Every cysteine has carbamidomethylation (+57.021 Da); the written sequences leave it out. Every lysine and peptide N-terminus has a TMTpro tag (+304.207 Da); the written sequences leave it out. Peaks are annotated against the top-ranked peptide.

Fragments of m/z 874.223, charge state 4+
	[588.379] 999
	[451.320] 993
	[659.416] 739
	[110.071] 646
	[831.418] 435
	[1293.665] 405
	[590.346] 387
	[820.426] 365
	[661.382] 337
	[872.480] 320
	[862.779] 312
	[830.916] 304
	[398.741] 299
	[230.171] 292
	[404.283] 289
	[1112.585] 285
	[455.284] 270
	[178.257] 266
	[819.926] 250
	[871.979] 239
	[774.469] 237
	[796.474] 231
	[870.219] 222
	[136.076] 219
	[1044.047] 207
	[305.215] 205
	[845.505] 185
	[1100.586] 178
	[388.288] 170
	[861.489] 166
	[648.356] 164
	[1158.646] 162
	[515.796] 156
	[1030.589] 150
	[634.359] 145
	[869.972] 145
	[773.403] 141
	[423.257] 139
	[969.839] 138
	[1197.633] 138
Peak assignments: {"y1 +K": 451.320, "y2 +H": 588.379, "y3 +A": 659.416, "y4 +H": 796.474, "y4++": 398.741, "y5++ +L": 455.284, "y14++": 871.979, "y28++++": 773.403, "b1 +V": 404.283, "b3 +AD": 590.346, "b4 +A": 661.382, "b5 +L": 774.469, "b6 +A": 845.505, "b8 +NA": 1030.589, "b10 +AG": 1158.646, "b11++ +H": 648.356, "b14++ +LDD": 819.926, "p-NH3++++": 869.972, "imm H": 110.071, "intact tag": 305.215, "b14++ 13C": 820.426, "p-NH3++++ 13C": 870.219, "y14++ 13C": 872.480}
Peptide: VADALANAAGHLDDLPGALSALSDLHAHK with a sodium ion in place of a proton (+21.982 Da) (unlocalised)
Match probability: 90%
Competing matches: none
Neutral mass: 3492.863 Da

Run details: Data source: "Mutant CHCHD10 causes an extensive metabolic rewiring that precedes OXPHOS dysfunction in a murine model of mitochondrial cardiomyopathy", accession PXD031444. The sample material stems from Mus musculus. Conditions of this sample: material: heart. Peptides were generated by digestion with trypsin. Fragmentation was carried out by HCD, with Orbitrap Fusion Lumos as the instrument.